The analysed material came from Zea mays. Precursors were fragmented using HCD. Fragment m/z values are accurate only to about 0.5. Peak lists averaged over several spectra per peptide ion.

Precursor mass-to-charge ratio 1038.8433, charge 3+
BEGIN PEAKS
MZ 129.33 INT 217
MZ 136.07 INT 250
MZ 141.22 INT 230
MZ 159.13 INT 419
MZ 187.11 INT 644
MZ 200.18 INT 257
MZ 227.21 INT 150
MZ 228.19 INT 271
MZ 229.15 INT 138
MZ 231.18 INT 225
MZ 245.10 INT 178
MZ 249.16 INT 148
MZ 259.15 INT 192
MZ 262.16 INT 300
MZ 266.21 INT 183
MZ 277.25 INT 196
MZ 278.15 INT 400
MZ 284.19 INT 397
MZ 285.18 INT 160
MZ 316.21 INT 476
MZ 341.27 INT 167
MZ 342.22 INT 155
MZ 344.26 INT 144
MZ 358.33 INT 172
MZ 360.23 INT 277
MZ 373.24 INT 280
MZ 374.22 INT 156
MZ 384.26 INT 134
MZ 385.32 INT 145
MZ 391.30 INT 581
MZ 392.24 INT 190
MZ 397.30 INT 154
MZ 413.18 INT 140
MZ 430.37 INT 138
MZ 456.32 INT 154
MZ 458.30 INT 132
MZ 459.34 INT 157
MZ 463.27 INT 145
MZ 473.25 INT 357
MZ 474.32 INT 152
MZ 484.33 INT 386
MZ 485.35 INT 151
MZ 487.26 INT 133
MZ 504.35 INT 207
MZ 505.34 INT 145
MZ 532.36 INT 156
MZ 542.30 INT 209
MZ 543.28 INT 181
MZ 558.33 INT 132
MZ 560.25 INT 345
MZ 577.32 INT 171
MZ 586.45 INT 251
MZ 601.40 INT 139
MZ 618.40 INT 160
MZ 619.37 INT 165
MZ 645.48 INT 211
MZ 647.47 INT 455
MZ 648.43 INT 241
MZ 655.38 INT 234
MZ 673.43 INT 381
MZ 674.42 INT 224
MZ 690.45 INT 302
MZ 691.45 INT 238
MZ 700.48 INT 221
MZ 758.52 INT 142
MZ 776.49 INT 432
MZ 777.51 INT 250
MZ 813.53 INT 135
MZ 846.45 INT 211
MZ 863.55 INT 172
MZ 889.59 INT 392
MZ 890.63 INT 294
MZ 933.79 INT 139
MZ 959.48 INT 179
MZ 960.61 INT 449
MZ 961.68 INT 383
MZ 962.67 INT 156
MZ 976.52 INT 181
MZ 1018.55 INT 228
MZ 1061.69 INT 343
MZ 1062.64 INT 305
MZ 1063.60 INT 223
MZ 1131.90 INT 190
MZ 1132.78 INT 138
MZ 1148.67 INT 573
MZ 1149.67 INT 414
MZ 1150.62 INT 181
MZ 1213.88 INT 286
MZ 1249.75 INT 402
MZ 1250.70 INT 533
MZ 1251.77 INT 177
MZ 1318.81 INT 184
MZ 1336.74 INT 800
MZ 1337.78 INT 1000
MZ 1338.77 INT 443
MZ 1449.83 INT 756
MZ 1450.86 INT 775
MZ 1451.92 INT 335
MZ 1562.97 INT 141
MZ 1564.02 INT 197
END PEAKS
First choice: GEEFNIYNLLDDEILSTSTALEYSLHK, almost certain
Elemental formula: C139H212N32O49 | Calculated mass: 3113.5081 Da | Intensity explained: 41% | Bond coverage: 20 of 26 | Order not shown by the fragments: G1-E2, N8-D12, H26-K27
Annotated peaks: y2 at 284.19 | y3 at 397.30 | y4 at 484.33 | y5 at 647.47 | y6 at 776.49 | y7 at 889.59 | y8 at 960.61 | y9 at 1061.69 | y10 at 1148.67 | y11 at 1249.75 | y12 at 1336.74 | y13 at 1449.83 | y14 at 1562.97 | y15²⁺ at 846.45 | y20²⁺ at 1131.90 | b2 at 187.11 | b3 at 316.21 | b4 at 463.27 | b5 at 577.32 | b6 at 690.45 | b16²⁺ at 933.79 | y2-H2O at 266.21 | y6-H2O at 758.52 | b5-NH3 at 560.25 | a2 at 159.13 | imm Y at 136.07 | y4+i at 485.35 | y5+i at 648.43 | y6+i at 777.51 | y10+i at 1149.67 | y13+i at 1450.86